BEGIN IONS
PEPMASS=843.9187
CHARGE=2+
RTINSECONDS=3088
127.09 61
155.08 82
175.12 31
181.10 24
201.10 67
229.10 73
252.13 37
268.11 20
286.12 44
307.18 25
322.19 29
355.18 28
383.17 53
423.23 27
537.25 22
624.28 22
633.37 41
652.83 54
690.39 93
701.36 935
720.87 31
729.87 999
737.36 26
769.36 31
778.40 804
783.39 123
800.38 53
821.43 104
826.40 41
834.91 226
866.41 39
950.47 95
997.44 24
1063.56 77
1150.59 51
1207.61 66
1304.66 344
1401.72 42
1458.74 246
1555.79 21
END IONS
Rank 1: MPGPPGSLEMGPLTFR
Confidence in the match: near certain
Chemical formula: C75H119N19O21S2
Share of listed intensity explained: 94%
Bonds covered: 14 of 15
Order not fixed by the main ion series: P12-L13
Assigned peaks: 127.09 (int(PG-CO)); 155.08 (int(PG)); 175.12 (y1); 201.10 (a2); 229.10 (b2); 252.13 (int(PGP)); 268.11 (b3-H2O); 286.12 (b3); 322.19 (y2); 355.18 (a4); 383.17 (b4); 423.23 (y3); 537.25 (b6); 624.28 (b7); 633.37 (y5); 652.83 (y12++); 690.39 (y6); 701.36 (y13++); 720.87 (y14-H2O++); 729.87 (y14++); 737.36 (b8); 778.40 (y15++); 821.43 (y7); 834.91 (p-H2O++); 866.41 (b9); 950.47 (y8); 997.44 (b10); 1063.56 (y9); 1150.59 (y10); 1207.61 (y11); 1304.66 (y12); 1401.72 (y13); 1458.74 (y14); 1555.79 (y15)

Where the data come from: Experimental condition: run type: standard. Fragmentation by HCD. Source: synthetic peptides.